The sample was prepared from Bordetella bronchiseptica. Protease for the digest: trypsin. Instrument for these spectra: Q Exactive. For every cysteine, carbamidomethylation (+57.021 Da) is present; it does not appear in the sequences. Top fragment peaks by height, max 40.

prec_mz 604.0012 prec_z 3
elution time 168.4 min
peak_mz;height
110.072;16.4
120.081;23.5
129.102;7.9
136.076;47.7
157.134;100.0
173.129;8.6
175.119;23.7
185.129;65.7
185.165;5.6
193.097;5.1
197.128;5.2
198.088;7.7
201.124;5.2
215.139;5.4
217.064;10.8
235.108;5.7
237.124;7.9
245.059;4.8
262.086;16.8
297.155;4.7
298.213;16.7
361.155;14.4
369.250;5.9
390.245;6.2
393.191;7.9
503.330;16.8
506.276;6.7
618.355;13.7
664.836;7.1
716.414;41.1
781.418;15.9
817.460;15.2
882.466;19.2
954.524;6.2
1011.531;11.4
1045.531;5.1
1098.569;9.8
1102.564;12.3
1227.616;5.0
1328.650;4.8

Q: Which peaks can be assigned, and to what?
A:
175.119	y1 +R
393.191	y3 +MS
506.276	y4 +I
716.414	y6 +PL
817.460	y7 +T
954.524	y8 +H
1098.569	y10 +SG
1227.616	y11 +E
664.836	y12^2+ +T
185.129	b2 +AI
298.213	b3 +I
369.250	b4 +A
157.134	a2
197.128	internal LT-H2O
215.139	internal LT
110.072	H immonium

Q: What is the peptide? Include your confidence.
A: AIIALTESGHTPLIMSR
Reliability: 0.99
Probably mixed in: M[Oxidation]NVFSLGYTYDLSKR (3+), giving b2 262.086, b3 361.155, y3 390.245, y4 503.330, y5 618.355, y6 781.418, y7 882.466, y8 1045.531